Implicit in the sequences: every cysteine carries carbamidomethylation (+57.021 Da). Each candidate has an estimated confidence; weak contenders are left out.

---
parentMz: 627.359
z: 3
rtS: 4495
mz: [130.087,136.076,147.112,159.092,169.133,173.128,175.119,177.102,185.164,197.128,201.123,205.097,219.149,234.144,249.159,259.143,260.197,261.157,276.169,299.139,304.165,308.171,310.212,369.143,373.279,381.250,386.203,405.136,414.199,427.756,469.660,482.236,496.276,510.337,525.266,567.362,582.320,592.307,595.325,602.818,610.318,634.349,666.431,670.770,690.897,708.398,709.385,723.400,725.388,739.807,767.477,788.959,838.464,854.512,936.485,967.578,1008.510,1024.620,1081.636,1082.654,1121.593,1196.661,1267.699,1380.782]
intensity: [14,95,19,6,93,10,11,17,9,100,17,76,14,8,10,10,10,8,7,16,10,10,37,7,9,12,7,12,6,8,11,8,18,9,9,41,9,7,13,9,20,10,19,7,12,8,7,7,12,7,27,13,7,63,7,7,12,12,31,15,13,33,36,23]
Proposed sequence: FGVPVIADGGISTVGHIIK 99%
Modified residues: none
Molecular formula: C87H142N22O24
Intensity explained: 66%
From protein: IMP dehydrogenase/GMP reductase domain-containing protein (DPMN_121150, A0A9D4GLV9)
Organism: Dreissena polymorpha
Precursor neutral mass: 1879.055 Da
Residues whose order the peaks leave open: F1-G2, P4-V5
Annotated peaks: 197.128: VP internal | 169.133: VP-CO internal | 205.097: b2 | 854.512: y8 | 567.362: y5 | 310.212: PVI internal | 1267.699: y13 | 1196.661: y12 | 1081.636: y11 | 767.477: y7 | 1380.782: y14 | 666.431: y6 | 147.112: y1 | 496.276: PVIAD internal | 177.102: a2 | 201.123: IS internal | 130.087: y1-NH3 | 788.959: y16 2+ | 690.897: y14 2+ | 381.250: PVIA internal | 1024.620: y10 | 634.349: y13 2+ | 173.128: IS-CO internal | 304.165: b3 | 308.171: GHI internal | 260.197: y2 | 510.337: y4 | 373.279: y3 | 427.756: y8 2+ | 967.578: y9 | 276.169: a3

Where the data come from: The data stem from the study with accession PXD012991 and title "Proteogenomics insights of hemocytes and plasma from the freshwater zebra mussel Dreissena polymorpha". Sample species: Dreissena polymorpha. Proteogenomic study of zebra mussel hemolymph combining RNA-seq-derived protein databases with shotgun proteomics to discover immune proteins in hemocytes and plasma. Four hemolymph-derived protein samples were analysed. Protease for the digest: trypsin. For these measurements the instrument was Q Exactive.